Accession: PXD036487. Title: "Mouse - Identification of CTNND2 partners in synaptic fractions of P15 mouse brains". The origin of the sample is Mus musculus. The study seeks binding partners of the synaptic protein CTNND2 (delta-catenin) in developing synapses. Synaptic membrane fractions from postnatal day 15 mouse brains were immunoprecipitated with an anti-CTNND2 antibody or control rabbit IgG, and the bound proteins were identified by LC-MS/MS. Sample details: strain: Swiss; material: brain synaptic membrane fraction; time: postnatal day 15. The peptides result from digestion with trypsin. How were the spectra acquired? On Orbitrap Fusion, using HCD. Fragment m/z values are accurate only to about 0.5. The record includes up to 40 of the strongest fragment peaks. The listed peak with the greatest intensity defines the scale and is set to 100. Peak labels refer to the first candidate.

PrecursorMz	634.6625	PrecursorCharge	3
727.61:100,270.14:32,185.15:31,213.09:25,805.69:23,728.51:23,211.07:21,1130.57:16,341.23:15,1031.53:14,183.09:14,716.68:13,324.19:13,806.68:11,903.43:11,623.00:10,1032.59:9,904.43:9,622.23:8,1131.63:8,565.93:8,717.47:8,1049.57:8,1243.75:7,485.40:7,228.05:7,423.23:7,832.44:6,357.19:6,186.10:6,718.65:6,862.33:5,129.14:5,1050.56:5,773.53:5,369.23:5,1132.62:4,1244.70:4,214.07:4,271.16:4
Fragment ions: 716.68 -> y6 | 1049.57 -> y9 +SMD | 773.53 -> y14++ | 228.05 -> b2 +LN | 357.19 -> b3 +E | 1243.75 -> b12 | 1031.53 -> y9-H2O | 565.93 -> y10-H2O++ | 211.07 -> b2-NH3 | 622.23 -> b12++ or b6-H2O | 1032.59 -> y9-H2O isotope | 1050.56 -> y9 isotope
Best hit: LNEIGLNVSMDGQLKDR, 90%
Mods: none
Chemical formula: C79H136N24O28S
Theoretical neutral mass: 1900.9677 Da
Mass error: -1.0 ppm
Share of listed intensity explained: 21%
Precursor neutral mass: 1900.966 Da
Residues whose order the peaks leave open: L1-N2, I4-V8, S9-D11, Q13-R17